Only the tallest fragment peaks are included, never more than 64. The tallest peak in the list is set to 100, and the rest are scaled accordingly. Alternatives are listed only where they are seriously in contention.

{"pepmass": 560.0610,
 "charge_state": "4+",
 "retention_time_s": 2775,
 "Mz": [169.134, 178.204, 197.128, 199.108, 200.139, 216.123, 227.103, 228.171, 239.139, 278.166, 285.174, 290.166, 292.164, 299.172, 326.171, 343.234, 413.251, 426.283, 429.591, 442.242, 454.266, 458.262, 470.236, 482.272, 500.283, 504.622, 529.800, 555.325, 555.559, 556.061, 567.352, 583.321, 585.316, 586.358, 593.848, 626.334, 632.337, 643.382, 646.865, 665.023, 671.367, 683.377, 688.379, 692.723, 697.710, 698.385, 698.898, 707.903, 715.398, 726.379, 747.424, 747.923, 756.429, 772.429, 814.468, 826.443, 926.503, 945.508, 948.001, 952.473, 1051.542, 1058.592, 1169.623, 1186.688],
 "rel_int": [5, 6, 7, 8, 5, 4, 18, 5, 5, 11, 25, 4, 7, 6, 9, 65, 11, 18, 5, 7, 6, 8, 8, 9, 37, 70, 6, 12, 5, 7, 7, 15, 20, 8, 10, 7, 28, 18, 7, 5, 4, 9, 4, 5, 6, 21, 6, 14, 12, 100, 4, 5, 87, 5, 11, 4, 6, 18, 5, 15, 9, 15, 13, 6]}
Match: (+42.01)-TIRSPEPEVKIMVEKDPVK
Conf.: very high, 99%
Modifications: acetylation on the N-terminus | Formula: C99H169N25O31S | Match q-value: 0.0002 | Residues whose order the peaks leave open: T1-R3, P17-V18
Identified fragments:
169.134: internal PV-CO
197.128: internal PV
199.108: internal PE-CO
227.103: internal PE
228.171: y2-H2O
239.139: y6+++
290.166: b5-H2O++
299.172: b5++
326.171: internal PEV
343.234: y3
413.251: b3
454.266: internal PEVK
458.262: y4
470.236: internal RSPE
482.272: b4-H2O
500.283: b4
504.622: y13+++
529.800: y9++
555.559: precursor-H2O++++
567.352: internal PEVKI
586.358: y5
593.848: y10++
632.337: b16+++
643.382: y11++
646.865: b11++
697.710: b18+++
698.385: a6
698.898: y12-H2O++
707.903: y12++
715.398: y6
726.379: b6
747.424: y13-H2O++
747.923: y13-NH3++
756.429: y13++
814.468: y7
826.443: b14++
945.508: y8
948.001: b16++
952.473: b8
1051.542: b9
1058.592: y9
1186.688: y10

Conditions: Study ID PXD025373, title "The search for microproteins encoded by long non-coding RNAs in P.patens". Organism: Physcomitrium patens. The sample: material: gametophore; extract: endogenous peptides. Protease: none. Mass spectrometer Q Exactive HF, fragmentation HCD.